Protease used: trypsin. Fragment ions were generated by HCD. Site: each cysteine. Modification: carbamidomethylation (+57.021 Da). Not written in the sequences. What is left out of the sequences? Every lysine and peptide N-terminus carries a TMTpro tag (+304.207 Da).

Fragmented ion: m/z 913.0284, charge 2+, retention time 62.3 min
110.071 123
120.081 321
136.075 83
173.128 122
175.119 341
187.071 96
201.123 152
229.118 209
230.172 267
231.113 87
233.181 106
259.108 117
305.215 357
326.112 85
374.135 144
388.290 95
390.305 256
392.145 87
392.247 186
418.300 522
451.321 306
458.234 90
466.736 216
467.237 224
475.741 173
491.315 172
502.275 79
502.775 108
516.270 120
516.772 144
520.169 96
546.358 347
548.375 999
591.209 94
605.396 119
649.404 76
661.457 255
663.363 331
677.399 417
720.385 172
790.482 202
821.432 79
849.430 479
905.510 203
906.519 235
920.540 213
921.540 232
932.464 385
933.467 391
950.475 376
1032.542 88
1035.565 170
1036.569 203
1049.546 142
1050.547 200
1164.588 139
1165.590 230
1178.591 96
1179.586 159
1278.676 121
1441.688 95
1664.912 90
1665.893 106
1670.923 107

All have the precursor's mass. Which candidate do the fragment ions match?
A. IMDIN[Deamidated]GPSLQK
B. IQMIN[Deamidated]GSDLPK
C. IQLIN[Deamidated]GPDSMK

Answer: B (IQMIN[Deamidated]GSDLPK). In terms of matched b and y ions, the counts are 2 for A, 11 for B and 3 for C.

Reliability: 0.99
Interpreted peaks: y2 (548.375), b1 (418.300), b3 (677.399), whole tag (305.215), b2 (546.358), y1 (451.321), a1 (390.305), y3 (661.457), b5 iso1 (906.519), y6 iso1 (921.540), y6 (920.540), y7 iso1 (1036.569), b5 (905.510), b4 (790.482), y7 (1035.565), b8 (1164.588), b7-NH3 (1032.542), a3 (649.404)